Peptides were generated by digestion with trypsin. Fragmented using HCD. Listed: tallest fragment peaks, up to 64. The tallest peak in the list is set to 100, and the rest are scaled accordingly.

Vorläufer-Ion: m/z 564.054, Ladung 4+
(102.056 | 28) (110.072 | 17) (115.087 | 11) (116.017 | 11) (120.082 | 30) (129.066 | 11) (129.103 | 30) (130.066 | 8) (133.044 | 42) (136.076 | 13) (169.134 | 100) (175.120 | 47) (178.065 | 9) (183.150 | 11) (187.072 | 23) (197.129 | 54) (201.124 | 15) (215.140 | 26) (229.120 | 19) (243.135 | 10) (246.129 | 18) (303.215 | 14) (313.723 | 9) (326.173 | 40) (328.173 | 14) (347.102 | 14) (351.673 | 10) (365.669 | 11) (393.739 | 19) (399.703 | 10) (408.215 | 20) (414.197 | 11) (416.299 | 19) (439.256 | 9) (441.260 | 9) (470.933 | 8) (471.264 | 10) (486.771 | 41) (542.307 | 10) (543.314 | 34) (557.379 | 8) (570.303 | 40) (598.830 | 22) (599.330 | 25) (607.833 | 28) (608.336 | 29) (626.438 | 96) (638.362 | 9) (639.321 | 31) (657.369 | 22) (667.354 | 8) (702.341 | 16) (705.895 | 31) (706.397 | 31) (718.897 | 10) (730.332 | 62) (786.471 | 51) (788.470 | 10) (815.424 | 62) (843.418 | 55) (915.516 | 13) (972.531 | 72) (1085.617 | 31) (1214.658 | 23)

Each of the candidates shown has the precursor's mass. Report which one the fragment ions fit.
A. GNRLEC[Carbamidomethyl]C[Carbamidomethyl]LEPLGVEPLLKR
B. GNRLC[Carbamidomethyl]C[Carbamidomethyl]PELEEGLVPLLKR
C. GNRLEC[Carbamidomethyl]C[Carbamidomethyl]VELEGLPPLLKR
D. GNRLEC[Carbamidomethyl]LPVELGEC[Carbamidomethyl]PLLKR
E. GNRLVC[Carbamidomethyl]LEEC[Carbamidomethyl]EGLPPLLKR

D, peptide GNRLEC[Carbamidomethyl]LPVELGEC[Carbamidomethyl]PLLKR. b and y ions matched in the spectrum: 10 for A, 7 for B, 10 for C, 23 for D and 7 for E.

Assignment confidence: confident
Peak identities: internal PV-CO at 169.134, y5+ at 626.438, y8+ at 972.531, b6+ at 730.332, a7+ at 815.424, b7+ at 843.418, internal PV at 197.129, y6+ at 786.471, y1+ at 175.120, imm(C(cam)) at 133.044, y8++ at 486.771, b5+ at 570.303, internal PVE at 326.173, y9++ at 543.314, y12++ 13C at 706.397, y9+ at 1085.617, y12++ at 705.895, y10++ 13C at 608.336, y10++ at 607.833, imm(E) at 102.056, internal LE-CO at 215.140, y10-H2O++ 13C at 599.330, y10+ at 1214.658, internal GE at 187.072, y10-H2O++ at 598.830, y11++ at 657.369, y6++ at 393.739, internal VE at 229.120, y3+ at 416.299, a6+ at 702.341, internal VE-CO at 201.124, y2+ at 303.215, b3+ at 328.173, internal GEC[Carbamidomethyl] at 347.102, y7+ at 915.516, b6++ at 365.669, y12+++ 13C at 471.264, a5+ at 542.307, internal LE at 243.135, y5++ at 313.723, internal LPVE at 439.256, b4+ at 441.260, y12+++ at 470.933